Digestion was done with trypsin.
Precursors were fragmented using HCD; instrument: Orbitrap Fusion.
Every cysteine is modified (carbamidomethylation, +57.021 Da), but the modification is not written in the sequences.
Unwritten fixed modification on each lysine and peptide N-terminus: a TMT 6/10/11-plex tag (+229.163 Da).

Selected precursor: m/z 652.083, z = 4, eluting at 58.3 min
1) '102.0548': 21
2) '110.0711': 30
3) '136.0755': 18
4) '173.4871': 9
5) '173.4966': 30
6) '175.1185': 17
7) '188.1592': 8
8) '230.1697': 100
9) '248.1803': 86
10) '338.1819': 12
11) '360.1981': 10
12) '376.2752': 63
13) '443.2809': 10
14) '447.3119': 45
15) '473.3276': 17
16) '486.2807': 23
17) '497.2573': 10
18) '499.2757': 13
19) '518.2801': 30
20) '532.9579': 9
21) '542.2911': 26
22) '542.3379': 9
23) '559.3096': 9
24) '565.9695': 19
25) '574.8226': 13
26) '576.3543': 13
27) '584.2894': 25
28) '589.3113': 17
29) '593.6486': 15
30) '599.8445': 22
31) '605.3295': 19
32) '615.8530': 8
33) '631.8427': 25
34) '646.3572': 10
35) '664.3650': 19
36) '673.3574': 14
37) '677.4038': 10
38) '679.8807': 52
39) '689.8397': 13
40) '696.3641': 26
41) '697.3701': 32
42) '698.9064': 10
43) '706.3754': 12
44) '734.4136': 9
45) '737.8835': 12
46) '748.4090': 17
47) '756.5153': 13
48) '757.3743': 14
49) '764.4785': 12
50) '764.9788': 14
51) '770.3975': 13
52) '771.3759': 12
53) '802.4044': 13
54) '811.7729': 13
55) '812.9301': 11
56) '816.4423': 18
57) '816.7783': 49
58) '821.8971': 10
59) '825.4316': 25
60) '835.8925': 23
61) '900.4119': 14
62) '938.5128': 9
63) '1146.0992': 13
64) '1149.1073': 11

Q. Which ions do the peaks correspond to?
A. 175.12 y1 +R | 360.20 y3 +AN | 497.26 y4 +H | 584.29 y5 +S | 697.37 y6 +L | 825.43 y7 +Q | 938.51 y8 +I | 518.28 b5^2 | 574.82 b6^2 +L | 631.84 b7^2 +N | 696.36 b8^2 +E | 102.05 imm. E | 110.07 imm. H | 230.17 tag ion

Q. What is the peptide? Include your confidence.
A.
1. KM(ox)EGDLNEM(ox)EIQLSHANR - 99%

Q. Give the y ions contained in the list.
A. y1, y3, y4, y5, y6, y7 and y8.

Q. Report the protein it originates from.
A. Myosin-7 (MYH7, P79293), residues 1617 to 1634 (not unique: other genes encoding it, 17).

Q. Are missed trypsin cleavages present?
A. 1 missed: after K1.